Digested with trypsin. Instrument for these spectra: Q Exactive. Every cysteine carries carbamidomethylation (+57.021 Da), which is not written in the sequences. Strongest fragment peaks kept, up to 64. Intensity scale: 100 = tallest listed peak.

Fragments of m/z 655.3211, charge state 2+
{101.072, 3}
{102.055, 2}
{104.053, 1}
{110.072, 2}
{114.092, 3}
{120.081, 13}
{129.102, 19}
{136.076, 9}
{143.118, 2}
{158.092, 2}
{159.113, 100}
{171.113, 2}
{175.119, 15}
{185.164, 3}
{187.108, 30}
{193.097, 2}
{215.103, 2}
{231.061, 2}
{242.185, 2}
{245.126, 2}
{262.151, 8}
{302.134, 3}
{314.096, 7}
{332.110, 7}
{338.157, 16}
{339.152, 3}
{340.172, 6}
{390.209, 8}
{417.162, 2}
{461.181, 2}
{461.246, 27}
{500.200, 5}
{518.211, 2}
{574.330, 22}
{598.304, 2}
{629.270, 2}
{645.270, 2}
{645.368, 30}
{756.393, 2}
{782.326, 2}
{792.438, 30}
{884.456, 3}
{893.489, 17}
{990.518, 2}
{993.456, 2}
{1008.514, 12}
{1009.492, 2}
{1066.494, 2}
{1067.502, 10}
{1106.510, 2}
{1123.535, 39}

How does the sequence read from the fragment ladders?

Precursor record: m/z 655.3211 | charge 2+ | neutral mass 1308.628 Da.

y series (read from the C-terminus; start 19.018, water plus a proton):
y1 175.119: +156.101 = R
y2 262.151: +87.032 = S
y3 390.209: +128.058 = Q
y4 461.246: +71.037 = A
y5 574.330: +113.084 = L/I
y6 645.368: +71.038 = A
y7 792.438: +147.070 = F
y8 893.489: +101.051 = T
y9 1008.514: +115.025 = D
y10 1123.535: +115.021 = D
Beyond the last y ion, up to the whole peptide (MH+): 186.10 = tentatively S + V, order unknown

Beginning at a proton (1.007), read the b ions from the N-terminus:
b2 187.108: +186.101 = tentatively S + V, order unknown
b3 302.134: +115.026 = D
b4 417.162: +115.028 = D
b5 518.211: +101.049 = T

These steps get as far as <186.101>DDTFALAQSR, leaving the gaps open. Read L as L or I.

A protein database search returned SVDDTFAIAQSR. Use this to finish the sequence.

- SV: calculated 186.100, observed 186.101
Peptide mass: 1308.631 Da (calculated).

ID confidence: 99%
What each peak is:
mz,ion
101.072,Q immonium
120.081,F immonium
158.092,y1-NH3
159.113,a2
175.119,y1
187.108,b2
215.103,int VD
231.061,int DD
245.126,y2-NH3
262.151,y2
302.134,b3
314.096,int DDT-H2O
332.110,int DDT
390.209,y3
417.162,b4
461.246,y4
500.200,b5-H2O
518.211,b5
574.330,y5
645.368,y6
792.438,y7
893.489,y8
1008.514,y9
1106.510,y10-NH3
1123.535,y10